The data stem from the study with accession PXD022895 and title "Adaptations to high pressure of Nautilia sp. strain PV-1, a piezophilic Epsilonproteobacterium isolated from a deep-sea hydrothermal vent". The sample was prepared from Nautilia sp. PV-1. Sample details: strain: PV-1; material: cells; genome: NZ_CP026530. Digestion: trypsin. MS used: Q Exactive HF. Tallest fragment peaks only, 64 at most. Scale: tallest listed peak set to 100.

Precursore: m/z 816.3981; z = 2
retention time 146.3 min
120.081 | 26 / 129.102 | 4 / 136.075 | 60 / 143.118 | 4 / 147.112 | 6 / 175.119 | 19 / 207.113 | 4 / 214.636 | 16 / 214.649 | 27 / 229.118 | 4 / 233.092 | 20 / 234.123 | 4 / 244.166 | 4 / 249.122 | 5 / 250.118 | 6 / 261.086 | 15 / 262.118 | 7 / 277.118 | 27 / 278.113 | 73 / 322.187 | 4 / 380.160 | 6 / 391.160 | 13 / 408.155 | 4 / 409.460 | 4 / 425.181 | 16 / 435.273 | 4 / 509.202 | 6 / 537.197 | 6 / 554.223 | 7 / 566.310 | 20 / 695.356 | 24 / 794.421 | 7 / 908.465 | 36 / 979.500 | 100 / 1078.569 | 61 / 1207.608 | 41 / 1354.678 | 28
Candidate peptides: {"YNFEVANVEMLFR": "firm"}
Elemental formula: C75H110N18O21S; Mass error: +0.2 ppm; Matched intensity: 86%; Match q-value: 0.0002; From protein: Glycine--tRNA ligase alpha subunit (glyQ, B9L661); Protein positions: 199-211
Fragment ions:
120.081  F immonium
136.075  Y immonium
175.119  y1
229.118  int. EV
234.123  int. NF-CO
249.122  int. FE-CO
250.118  a2
261.086  b2-NH3
262.118  int. NF
277.118  int. FE
278.113  b2
322.187  y2
391.160  int. NFE
408.155  b3-NH3
425.181  b3
435.273  y3
537.197  b4-NH3
554.223  b4
566.310  y4
695.356  y5
794.421  y6
908.465  y7
979.500  y8
1078.569  y9
1207.608  y10
1354.678  y11